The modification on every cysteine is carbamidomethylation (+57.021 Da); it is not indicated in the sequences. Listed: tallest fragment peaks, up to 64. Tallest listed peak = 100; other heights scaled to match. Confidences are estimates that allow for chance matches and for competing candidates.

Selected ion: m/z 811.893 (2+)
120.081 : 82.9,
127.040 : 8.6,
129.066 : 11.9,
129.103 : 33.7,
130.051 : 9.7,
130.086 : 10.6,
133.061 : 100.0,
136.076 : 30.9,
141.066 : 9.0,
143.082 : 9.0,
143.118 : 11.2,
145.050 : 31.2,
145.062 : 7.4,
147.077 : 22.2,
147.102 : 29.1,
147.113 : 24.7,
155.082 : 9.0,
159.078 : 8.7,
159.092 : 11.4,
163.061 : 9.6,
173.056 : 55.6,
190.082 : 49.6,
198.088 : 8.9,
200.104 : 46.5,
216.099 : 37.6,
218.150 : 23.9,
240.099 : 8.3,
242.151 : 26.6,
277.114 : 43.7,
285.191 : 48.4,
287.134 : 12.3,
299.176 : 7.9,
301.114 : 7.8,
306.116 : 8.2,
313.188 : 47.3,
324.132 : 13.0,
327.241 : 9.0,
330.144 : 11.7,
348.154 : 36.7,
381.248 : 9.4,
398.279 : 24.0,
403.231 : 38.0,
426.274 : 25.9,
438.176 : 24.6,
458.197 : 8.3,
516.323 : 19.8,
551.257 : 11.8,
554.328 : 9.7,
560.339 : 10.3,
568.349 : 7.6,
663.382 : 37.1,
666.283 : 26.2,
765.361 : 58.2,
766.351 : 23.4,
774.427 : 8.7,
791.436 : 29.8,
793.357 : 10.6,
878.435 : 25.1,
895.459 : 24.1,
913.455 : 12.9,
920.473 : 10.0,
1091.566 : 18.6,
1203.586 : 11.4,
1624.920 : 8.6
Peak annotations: 133.061 -> y1; 190.082 -> y2; 277.114 -> y3; 348.154 -> y4; 143.082 -> b2; 200.104 -> b3; 313.188 -> b4; 426.274 -> b5; 554.328 -> b7; 173.056 -> y2-NH3; 330.144 -> y4-H2O; 458.197 -> y5-H2O; 895.459 -> b11-H2O; 285.191 -> a4; 398.279 -> a5; 198.088 -> int. ASG-H2O; 216.099 -> int. ASG; 242.151 -> int. AGL; 287.134 -> int. SQA; 120.081 -> immonium F
Candidate peptides:
1. AAGLLGANSASFSQASGN	0.99
PTMs: none
Monoisotopic mass: 1621.7696 Da
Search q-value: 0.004
Protein match: Decreased expression in renal and prostate cancer protein (DERPC, P0CG12)
Protein's organism: Homo sapiens
Precursor neutral mass: 1621.771 Da
Termini: one end was not made by the enzyme

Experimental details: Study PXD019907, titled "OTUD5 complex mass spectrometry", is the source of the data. Origin (species): Homo sapiens. Conditions of this sample: strain: Hep3B; material: nuclear extract; genotype: stable Flag-OTUD5 overexpression; treatment: bait: Flag-OTUD5; medium: DMEM with 10% FBS; extract: anti-Flag M2 immunoprecipitation. The sample was digested using trypsin. These are HCD spectra acquired on Q Exactive HF.